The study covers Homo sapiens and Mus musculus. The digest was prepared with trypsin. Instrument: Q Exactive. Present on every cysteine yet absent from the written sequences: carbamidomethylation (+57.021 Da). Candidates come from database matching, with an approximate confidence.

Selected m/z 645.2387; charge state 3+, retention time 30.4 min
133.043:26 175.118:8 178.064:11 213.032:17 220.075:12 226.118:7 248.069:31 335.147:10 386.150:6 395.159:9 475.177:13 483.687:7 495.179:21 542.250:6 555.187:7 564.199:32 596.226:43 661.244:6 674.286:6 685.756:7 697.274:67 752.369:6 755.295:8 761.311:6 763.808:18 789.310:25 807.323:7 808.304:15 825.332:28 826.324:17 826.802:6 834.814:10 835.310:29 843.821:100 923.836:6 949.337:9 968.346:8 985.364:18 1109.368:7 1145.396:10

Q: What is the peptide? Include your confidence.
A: SCCRPQCCQTTCCR
Match probability: 99%

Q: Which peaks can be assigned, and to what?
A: 133.043 imm(C(cam)); 175.118 y1; 220.075 a2; 226.118 int PQ; 248.069 b2; 335.147 y2; 386.150 b6-H2O 2+; 395.159 b6 2+; 475.177 b7 2+; 495.179 y3; 542.250 int CRPQ; 555.187 b8 2+; 564.199 b4; 596.226 y4; 685.756 y10 2+; 697.274 y5; 755.295 y11-NH3 2+; 761.311 a6; 763.808 y11 2+; 789.310 b6; 807.323 y6-H2O; 808.304 y6-NH3; 825.332 y6; 834.814 y12-H2O 2+; 835.310 y12-NH3 2+; 843.821 y12 2+; 923.836 y13 2+; 949.337 b7; 968.346 y7-NH3; 985.364 y7; 1109.368 b8; 1145.396 y8

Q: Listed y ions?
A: y1, y2, y3, y4, y5, y6, y7, y8, y10, y11, y12 and y13.

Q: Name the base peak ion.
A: The identity of the m/z 843.821 peak is y12 2+: the last 12 residues (CRPQCCQTTCCR), charge 2+.

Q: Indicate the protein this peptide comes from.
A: Keratin-associated protein 4-4 (KRTAP4-4, Q9BYR3, Homo sapiens), residues 44 to 57.